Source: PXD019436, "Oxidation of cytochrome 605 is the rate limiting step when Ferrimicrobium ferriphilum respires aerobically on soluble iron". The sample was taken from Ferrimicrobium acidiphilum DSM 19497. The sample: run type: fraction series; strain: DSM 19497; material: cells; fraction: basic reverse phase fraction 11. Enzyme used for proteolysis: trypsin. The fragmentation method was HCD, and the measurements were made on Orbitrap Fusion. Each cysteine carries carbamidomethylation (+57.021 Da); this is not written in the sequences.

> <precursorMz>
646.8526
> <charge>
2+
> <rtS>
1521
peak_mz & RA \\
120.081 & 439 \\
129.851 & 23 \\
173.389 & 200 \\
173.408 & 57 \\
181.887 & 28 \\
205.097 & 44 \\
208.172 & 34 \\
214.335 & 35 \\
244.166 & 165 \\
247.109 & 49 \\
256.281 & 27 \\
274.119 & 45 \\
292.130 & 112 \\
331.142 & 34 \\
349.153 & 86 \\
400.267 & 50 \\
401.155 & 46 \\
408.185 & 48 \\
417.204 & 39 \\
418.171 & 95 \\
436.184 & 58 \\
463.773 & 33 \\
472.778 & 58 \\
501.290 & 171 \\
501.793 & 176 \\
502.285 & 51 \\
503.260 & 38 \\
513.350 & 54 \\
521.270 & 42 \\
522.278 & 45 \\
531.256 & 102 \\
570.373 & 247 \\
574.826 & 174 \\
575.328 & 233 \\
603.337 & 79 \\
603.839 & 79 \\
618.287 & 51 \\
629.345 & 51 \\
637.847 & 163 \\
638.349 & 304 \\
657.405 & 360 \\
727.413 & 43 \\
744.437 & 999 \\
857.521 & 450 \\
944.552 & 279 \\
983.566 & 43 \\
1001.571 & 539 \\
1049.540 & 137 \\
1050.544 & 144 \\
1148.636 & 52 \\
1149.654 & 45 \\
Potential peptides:
1. SGFGSLSSGLRPK	almost certain
Mods: none
Formula: C56H93N17O18
Theoretical neutral mass: 1291.6884 Da
Protein: D-alanine--D-alanine ligase (ddl, A0A0D8FRK4)
Protein positions: 79-91
Taxon: Ferrimicrobium acidiphilum
What each peak is: y7 at 744.437 | y10 at 1001.571 | y8 at 857.521 | Imm-F at 120.081 | y6 at 657.405 | y9 at 944.552 | y5 at 570.373 | y11²⁺ 13C at 575.328 | y10²⁺ 13C at 501.793 | y11²⁺ at 574.826 | y10²⁺ at 501.290 | y2 at 244.166 | precursor-H2O²⁺ at 637.847 | b11 13C at 1050.544 | b11 at 1049.540 | b3 at 292.130 | b6-H2O at 531.256 | b5-H2O at 418.171 | b4 at 349.153 | y12²⁺ at 603.337 | y12²⁺ 13C at 603.839 | b5 at 436.184 | y9²⁺ at 472.778 | y4 at 513.350 | y11 at 1148.636 | b7-H2O at 618.287 | y3 at 400.267 | a5 at 408.185 | b3-H2O at 274.119 | internal GF at 205.097 | y10-H2O at 983.566 | y7-NH3 at 727.413 | b4-H2O at 331.142 | y9-H2O²⁺ at 463.773